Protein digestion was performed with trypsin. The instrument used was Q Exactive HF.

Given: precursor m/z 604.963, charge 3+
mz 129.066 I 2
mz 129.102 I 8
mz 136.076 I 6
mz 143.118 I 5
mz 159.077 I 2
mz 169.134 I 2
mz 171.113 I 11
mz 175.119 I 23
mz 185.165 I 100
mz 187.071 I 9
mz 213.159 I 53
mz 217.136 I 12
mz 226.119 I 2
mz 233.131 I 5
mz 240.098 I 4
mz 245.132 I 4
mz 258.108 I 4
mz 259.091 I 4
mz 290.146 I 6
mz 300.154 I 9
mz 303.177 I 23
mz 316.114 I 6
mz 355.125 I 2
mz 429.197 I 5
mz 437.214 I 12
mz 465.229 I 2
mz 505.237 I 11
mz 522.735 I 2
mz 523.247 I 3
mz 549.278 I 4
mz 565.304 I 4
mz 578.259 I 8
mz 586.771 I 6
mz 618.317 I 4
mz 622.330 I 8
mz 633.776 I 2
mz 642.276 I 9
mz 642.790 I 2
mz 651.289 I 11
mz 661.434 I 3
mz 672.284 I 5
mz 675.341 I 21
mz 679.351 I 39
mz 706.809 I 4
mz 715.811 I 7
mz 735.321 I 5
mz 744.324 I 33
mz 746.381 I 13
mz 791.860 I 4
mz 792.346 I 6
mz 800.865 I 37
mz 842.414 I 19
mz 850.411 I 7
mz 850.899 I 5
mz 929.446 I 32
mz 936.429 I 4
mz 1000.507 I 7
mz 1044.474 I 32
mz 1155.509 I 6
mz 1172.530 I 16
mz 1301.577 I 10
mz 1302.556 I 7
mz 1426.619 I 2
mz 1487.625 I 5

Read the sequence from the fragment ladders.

Since the precursor at m/z 604.963 has charge 3+, its neutral mass is 1811.867 Da.

y-ion ladder, read starting at the C-terminus, from H2O plus a proton (19.018):
y1 175.119: +156.101 = R
y2 290.146: +115.027 = D
y3 437.214: +147.068 = F
y4 565.304: +128.090 = K
y5 622.330: +57.026 = G
y6 679.351: +57.021 = G
y7 842.414: +163.063 = Y
y8 929.446: +87.032 = S
y9 1044.474: +115.028 = D
y10 1172.530: +128.056 = Q
y11 1301.577: +129.047 = E
y13 1487.625: +186.048 = perhaps A + D, or E + G (order unknown)
Subtracting the last y ion from MH+: 325.25 = an unread stretch

What the steps support is [325.25 Da][186.048 Da]EQDSYGGKFDR; they leave the rest open.

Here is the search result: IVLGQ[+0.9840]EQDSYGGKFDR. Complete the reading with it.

IVL accounts for the 325.25 gap (calc. 325.237).
GQ[+0.9840] accounts for the 186.048 gap (calc. 186.064).
Peptide mass: 1811.869 Da (calculated).

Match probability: 99%
Fragment annotation: 175.119: y1; 290.146: y2; 437.214: y3; 565.304: y4; 622.330: y5; 679.351: y6; 842.414: y7; 929.446: y8; 465.229: y8++; 1044.474: y9; 522.735: y9++; 1172.530: y10; 586.771: y10++; 1301.577: y11; 651.289: y11++; 715.811: y12++; 1487.625: y13; 744.324: y13++; 800.865: y14++; 213.159: b2; 1155.509: y10-NH3; 578.259: y10-NH3++; 706.809: y12-H2O++; 735.321: y13-H2O++; 791.860: y14-H2O++; 792.346: y14-NH3++; 185.165: a2; 143.118: LG-CO internal; 159.077: GQ[+0.9840]-CO internal; 171.113: LG internal; 187.071: GQ[+0.9840] internal; 240.098: EQ-H2O internal; 258.108: EQ internal; 259.091: Q[+0.9840]E internal; 300.154: LGQ[+0.9840] internal; 316.114: GQ[+0.9840]E internal; 429.197: LGQ[+0.9840]E internal; 136.076: immonium Y